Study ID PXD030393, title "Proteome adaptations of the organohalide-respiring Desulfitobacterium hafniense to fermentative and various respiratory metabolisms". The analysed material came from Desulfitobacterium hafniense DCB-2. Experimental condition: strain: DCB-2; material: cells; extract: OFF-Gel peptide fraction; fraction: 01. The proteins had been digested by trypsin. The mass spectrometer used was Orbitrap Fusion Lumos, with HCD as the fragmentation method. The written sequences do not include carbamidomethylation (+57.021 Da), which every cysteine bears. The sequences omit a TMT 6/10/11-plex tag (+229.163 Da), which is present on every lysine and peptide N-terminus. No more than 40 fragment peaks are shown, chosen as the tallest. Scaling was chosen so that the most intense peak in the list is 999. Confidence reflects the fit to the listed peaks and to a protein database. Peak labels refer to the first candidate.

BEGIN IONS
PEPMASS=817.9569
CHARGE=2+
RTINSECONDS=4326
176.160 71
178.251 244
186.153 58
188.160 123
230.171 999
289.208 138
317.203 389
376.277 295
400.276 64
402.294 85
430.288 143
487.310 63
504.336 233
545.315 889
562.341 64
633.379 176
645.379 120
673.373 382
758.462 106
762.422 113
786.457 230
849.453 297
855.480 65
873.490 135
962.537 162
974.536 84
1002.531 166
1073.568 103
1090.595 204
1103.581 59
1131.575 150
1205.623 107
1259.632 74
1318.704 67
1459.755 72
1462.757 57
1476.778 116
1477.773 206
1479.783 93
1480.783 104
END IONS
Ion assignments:
  376.277 y1
  504.336 y2
  633.379 y3
  762.422 y4
  849.453 y5
  962.537 y6
  1090.595 y7
  1205.623 y8
  1318.704 y9
  317.203 b1
  430.288 b2
  545.315 b3
  673.373 b4
  786.457 b5
  873.490 b6
  1002.531 b7
  1131.575 b8
  1259.632 b9
  487.310 y2-NH3
  1073.568 y7-NH3
  855.480 b6-H2O
  289.208 a1
  402.294 a2
  645.379 a4
  758.462 a5
  974.536 a7
  1103.581 a8
  230.171 tag ion
Likeliest peptide: SIDQLSEEQK
Certainty: 99%
Other possibilities: none found
Modifications: only the fixed ones | Matched intensity: 83% | Protein: Adenosylhomocysteinase (ahcY, B8G010) | Protein positions: 410-419 | Species: Desulfitobacterium hafniense | Measured neutral mass: 1633.899 Da | Termini: one end was not made by the enzyme | Residues the ladder does not order: none